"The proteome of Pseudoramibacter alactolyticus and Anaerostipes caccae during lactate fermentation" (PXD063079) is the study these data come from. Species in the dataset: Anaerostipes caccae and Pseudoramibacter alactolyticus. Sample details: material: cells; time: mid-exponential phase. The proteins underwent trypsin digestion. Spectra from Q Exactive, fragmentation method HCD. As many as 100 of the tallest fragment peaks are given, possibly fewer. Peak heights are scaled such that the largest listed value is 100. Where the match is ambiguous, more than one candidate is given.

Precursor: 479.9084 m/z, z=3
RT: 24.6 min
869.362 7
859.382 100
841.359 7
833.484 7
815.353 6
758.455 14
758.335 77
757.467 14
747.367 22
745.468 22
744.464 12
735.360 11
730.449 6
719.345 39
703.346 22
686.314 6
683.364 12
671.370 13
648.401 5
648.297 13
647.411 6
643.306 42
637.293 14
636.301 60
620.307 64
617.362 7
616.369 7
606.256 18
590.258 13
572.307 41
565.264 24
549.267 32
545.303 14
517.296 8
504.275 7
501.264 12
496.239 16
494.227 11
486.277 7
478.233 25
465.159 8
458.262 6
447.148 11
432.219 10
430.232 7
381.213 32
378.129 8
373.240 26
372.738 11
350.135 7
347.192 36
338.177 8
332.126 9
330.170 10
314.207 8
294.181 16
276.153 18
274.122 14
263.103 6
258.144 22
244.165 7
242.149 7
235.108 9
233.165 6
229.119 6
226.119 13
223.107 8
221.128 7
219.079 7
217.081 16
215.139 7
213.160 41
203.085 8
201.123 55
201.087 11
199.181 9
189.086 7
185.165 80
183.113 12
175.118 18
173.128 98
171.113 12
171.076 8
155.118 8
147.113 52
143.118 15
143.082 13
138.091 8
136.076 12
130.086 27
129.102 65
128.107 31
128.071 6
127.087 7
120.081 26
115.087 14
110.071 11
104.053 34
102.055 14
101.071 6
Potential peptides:
- MNKSELVAAM(ox)AEK	high
Modified residues: oxidation on M10 | Calculated mass: 1436.7003 Da | Matched intensity: 25% | Source protein: DNA-binding protein HU (hup, E6MGM2) | Position in protein: 1-13 | Taxon: Pseudoramibacter alactolyticus
Ions assigned: imm E = 102.055, imm M = 104.053, y1-H2O+ = 129.102, y1-NH3+ = 130.086, y1+ = 147.113, y2-H2O+ = 258.144, y2+ = 276.153, y3-NH3+ = 330.170, y3+ = 347.192, y4-CH4SO+ = 430.232, y4+ = 494.227, y5-CH4SO+ = 501.264, y5+ = 565.264, b5+ = 590.258, y6+ = 636.301, b12-H2O++ = 637.293, y7-CH4SO+ = 671.370, b6-NH3+ = 686.314, b6+ = 703.346, y7+ = 735.360